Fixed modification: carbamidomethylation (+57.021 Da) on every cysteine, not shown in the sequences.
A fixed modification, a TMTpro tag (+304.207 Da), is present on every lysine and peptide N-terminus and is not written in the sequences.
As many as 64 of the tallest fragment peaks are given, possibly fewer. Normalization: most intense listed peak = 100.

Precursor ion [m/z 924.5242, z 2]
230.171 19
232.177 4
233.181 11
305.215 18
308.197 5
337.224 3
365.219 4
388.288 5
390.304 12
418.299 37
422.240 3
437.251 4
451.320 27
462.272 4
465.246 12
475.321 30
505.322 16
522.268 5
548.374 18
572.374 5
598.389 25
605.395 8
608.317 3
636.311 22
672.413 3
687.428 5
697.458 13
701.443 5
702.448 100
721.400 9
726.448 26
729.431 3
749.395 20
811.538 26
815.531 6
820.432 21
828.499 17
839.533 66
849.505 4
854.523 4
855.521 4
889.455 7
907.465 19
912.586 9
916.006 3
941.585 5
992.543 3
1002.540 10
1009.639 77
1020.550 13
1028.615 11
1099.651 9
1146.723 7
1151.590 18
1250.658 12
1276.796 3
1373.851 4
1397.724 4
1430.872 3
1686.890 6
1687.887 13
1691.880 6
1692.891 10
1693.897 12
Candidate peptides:
  CGNIASIMVFK (confidence 0.99)
Modifications: only the fixed ones; Precursor error: +2.4 ppm; Explained intensity: 34%; Source protein: Serine/threonine-protein phosphatase 6 catalytic subunit (PPP6C, O00743); Location: 265-275; Order not fixed by the main ion series: none
Fragment assignments:
ion	m/z
y1	451.32
y2	598.39
y3	697.46
y4	828.50
y5	941.59
y6	1028.62
y7	1099.65
b1	465.25
b2	522.27
b3	636.31
b4	749.40
b5	820.43
b6	907.47
b7	1020.55
b8	1151.59
b9	1250.66
b10	1397.72
b6-H2O	889.46
b7-H2O	1002.54
a1	437.25
a3	608.32
a4	721.40
precursor-NH3²⁺	916.01
whole tag	305.22

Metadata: The specimen is from Homo sapiens. Sample details: material: cells; health: childhood B cell precursor acute lymphoblastic leukemia; extract: soluble protein after heat treatment; fraction: 56. The protease here was trypsin. Fragment spectra were generated by HCD and measured on Q Exactive HF.